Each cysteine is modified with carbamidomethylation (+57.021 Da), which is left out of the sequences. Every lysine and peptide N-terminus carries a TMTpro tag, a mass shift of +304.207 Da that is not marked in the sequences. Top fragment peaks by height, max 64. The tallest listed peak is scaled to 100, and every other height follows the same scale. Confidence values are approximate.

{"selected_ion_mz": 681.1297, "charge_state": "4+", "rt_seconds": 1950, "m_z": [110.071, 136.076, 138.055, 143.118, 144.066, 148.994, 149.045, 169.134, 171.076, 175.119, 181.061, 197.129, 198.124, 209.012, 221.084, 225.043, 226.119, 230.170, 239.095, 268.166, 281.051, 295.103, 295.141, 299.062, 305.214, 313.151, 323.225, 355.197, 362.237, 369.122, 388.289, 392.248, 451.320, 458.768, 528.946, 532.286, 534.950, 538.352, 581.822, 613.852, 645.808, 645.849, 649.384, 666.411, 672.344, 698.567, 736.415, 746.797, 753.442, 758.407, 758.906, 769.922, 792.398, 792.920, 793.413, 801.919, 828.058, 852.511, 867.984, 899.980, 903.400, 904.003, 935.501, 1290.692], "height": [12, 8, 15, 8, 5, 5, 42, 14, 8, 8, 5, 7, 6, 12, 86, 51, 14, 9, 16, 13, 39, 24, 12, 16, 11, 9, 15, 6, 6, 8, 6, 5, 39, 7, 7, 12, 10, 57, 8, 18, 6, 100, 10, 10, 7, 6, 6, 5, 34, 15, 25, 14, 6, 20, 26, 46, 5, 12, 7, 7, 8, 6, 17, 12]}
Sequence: RQAQQM[Oxidation]VQPQSPVAVSQSK, very high
Mods: oxidation on M6; Molecular formula: C103[13C]14H199N31[15N]4O36S; Explained intensity: 52%; Bonds covered: 12 of 18; Protein's organism: Homo sapiens
Interpreted peaks: 451.320 y1; 538.352 y2; 666.411 y3; 753.442 y4; 852.511 y5; 458.768 b5++; 532.286 b6++; 581.822 b7++; 1290.692 b8; 645.849 b8++; 758.407 b10++; 801.919 b11++; 899.980 b13++; 935.501 b14++; 649.384 y3-NH3; 736.415 y4-NH3; 792.920 b11-H2O++; 793.413 b11-NH3++; 169.134 PV-CO internal; 197.129 PV internal; 198.124 QP-CO internal; 226.119 QP internal; 268.166 PVA internal; 295.141 PQS-H2O internal; 313.151 PQS internal; 355.197 SPVA internal; 305.214 whole tag; 758.906 b10++ iso1

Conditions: Organism of origin: Homo sapiens. Recorded for this sample: material: aortic valve leaflet; extract: guanidine HCl extract, glycopeptide enriched (HILIC-Z); multiplexed groups: control valve, noncalcified and calcified regions of diseased valve, pooled reference. Protease for the digest: trypsin. MS2 spectra: HCD, acquired on Orbitrap Ascend.